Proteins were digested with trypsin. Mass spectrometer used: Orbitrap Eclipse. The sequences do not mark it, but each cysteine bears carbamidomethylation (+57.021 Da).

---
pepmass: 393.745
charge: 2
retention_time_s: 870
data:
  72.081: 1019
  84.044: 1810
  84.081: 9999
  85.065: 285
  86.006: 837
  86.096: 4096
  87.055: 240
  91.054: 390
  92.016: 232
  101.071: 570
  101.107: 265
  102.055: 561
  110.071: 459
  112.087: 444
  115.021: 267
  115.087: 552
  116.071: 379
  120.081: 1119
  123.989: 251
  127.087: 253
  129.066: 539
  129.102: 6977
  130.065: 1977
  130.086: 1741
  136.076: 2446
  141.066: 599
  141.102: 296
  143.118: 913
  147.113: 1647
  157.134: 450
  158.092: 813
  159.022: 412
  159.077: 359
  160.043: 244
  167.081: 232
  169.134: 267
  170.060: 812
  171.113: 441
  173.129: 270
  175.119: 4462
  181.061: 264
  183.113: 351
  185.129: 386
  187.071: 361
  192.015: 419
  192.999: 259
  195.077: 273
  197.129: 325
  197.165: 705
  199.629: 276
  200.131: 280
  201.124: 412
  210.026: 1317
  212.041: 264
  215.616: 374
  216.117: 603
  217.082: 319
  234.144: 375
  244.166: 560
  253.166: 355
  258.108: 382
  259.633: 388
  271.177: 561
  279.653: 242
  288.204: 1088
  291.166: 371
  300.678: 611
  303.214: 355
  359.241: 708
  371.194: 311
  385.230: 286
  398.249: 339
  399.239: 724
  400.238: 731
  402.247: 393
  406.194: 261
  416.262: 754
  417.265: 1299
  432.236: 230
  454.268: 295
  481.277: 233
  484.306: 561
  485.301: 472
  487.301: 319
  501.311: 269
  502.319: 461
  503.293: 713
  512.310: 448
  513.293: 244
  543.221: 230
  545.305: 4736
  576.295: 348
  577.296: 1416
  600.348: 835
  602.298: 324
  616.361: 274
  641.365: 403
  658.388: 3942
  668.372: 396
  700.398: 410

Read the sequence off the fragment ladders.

The precursor appears at m/z 393.745 with charge 2+; its neutral mass is 785.475 Da.

Series: y; read from: C-terminus; start: water plus a proton (19.018):
y1 175.119: +156.101 = R
y2 288.204: +113.085 = L/I
y3 359.241: +71.037 = A
y(n) 545.305: +186.064 = a gap (could be W, or A + D, or E + G, in either order)
y(n) 658.388: +113.083 = L/I
Subtract the last y ion from the whole peptide (MH+): 128.09 = K

Result: KL[gap 186.064]ALR, incomplete where a mass is shown. Any L could be I.

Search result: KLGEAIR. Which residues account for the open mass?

Gap 186.064 -> GE (186.064)
The whole peptide comes to 785.476 Da, against 785.475 measured.

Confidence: 0.95
Matched peaks:
imm(E-H2O): 84.044
imm(K-NH3): 84.081
imm(L/I): 86.096
a1+: 101.107
imm(E): 102.055
imm(R-NH3): 112.087
y1-NH3+: 158.092
y1+: 175.119
int(GEA): 258.108
y2-NH3+: 271.177
y2+: 288.204
y3+: 359.241
int(LGEA): 371.194
parent-NH3++: 385.230
b5-H2O+: 481.277
y5+: 545.305
y6-NH3+: 641.365
y6+: 658.388